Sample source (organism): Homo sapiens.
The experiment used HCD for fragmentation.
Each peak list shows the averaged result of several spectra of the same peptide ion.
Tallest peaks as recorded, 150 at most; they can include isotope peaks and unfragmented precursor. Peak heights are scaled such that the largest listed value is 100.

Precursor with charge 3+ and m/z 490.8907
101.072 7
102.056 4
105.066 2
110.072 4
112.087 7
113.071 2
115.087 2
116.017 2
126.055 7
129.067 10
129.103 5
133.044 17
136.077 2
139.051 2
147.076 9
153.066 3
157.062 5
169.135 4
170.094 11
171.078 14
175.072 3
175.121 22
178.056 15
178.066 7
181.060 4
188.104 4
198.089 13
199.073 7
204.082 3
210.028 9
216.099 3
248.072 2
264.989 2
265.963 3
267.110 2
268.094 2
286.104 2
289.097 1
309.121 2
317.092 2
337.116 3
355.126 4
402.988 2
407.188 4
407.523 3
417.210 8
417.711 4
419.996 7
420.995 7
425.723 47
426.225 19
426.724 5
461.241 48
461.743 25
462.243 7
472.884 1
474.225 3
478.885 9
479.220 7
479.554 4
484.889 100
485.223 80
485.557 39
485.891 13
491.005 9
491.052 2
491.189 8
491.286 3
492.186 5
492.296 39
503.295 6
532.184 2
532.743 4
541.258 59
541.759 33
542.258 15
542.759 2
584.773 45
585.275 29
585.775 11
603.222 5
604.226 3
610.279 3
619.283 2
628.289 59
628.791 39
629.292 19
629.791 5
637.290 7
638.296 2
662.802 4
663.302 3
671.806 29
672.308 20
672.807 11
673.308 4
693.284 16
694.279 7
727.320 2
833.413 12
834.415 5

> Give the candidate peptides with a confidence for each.
QSSSC(cam)APVYC(cam)RR
Estimated probability: 99%

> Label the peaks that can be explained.
101.072: a1, 112.087: Imm-R-NH3, 133.044: Imm-C(cam), 136.077: Imm-Y, 147.076: internal-SS-CO, 157.062: internal-SS-H2O, 175.072: internal-SS, 175.121: y1, 188.104: a2, 198.089: b2-H2O, 199.073: b2-NH3, 216.099: b2, 248.072: internal-SC(cam), 286.104: b3-NH3, 417.210: y6-NH3(2+), 417.711: y6-NH3(2+) M+1, 425.723: y6(2+), 426.225: y6(2+) M+1, 426.724: y6(2+) M+2, 461.241: y7(2+), 461.743: y7(2+) M+1, 462.243: y7(2+) M+2, 474.225: y3-NH3, 484.889: parent-H2O(3+), 485.223: parent-H2O(3+) M+1, 485.557: parent-H2O(3+) M+2, 485.891: parent-H2O(3+) M+3, 532.184: b5-H2O, 532.743: y8-NH3(2+), 541.258: y8(2+), 541.759: y8(2+) M+1, 542.258: y8(2+) M+2, 542.759: y8(2+) M+3, 584.773: y9(2+), 585.275: y9(2+) M+1, 585.775: y9(2+) M+2, 603.222: b6-H2O, 604.226: b6-H2O M+1, 619.283: y10-H2O(2+), 628.289: y10(2+), 628.791: y10(2+) M+1, 629.292: y10(2+) M+2, 629.791: y10(2+) M+3, 637.290: y4-NH3, 638.296: y4-NH3 M+1, 662.802: y11-H2O(2+), 663.302: y11-H2O(2+) M+1, 671.806: y11(2+), 672.308: y11(2+) M+1, 672.807: y11(2+) M+2, 673.308: y11(2+) M+3, 833.413: y6-NH3, 834.415: y6-NH3 M+1

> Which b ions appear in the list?
b2.

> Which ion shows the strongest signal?
The peak at m/z 484.889 belongs to parent-H2O(3+), i.e. the whole peptide after loss of water.